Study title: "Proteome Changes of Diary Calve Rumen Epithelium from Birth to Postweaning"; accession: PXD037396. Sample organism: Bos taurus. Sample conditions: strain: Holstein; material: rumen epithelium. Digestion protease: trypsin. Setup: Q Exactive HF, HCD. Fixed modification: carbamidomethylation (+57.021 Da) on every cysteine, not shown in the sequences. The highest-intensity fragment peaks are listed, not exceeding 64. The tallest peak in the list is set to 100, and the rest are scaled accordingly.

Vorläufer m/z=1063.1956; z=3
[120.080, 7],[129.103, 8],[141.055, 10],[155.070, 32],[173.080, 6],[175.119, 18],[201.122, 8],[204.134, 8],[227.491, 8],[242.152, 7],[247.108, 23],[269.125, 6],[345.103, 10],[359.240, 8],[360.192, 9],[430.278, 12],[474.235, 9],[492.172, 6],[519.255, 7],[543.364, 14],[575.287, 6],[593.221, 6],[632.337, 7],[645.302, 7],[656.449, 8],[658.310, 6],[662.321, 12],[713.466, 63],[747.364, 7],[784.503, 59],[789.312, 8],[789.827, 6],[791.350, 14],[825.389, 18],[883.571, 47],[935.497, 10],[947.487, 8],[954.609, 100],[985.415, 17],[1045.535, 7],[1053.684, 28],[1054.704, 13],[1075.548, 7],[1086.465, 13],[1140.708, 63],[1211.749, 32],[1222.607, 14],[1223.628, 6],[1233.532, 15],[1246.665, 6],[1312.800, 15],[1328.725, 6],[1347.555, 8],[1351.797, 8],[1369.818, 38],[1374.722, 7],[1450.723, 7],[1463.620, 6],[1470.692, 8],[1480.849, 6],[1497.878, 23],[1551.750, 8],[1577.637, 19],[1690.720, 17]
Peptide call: KYQNQYCTFNDDIQGTASVAVAGILAALR
Probability correct: 99%
Alternative assignments: none found
Calculated mass: 3186.5768 Da
Backbone bonds with an ion: 21 of 28
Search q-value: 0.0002
Observed mass: 3186.565 Da
Order not shown by the fragments: K1-Q5, N10-D12, A27-L28
Interpreted peaks: 175.12: y1 | 359.24: y3 | 430.28: y4 | 543.36: y5 | 656.45: y6 | 713.47: y7 | 784.50: y8 | 883.57: y9 | 954.61: y10 | 1053.68: y11 | 1140.71: y12 | 1211.75: y13 | 1312.80: y14 | 1369.82: y15 | 1497.88: y16 | 662.32: b5 | 825.39: b6 | 985.42: b7 | 1086.47: b8 | 1233.53: b9 | 1577.64: b12 | 789.31: b12++ | 1690.72: b13 | 1351.80: y15-H2O | 1480.85: y16-NH3 | 645.30: b5-NH3 | 345.10: int(NDD) | 492.17: int(FNDD) | 120.08: immonium F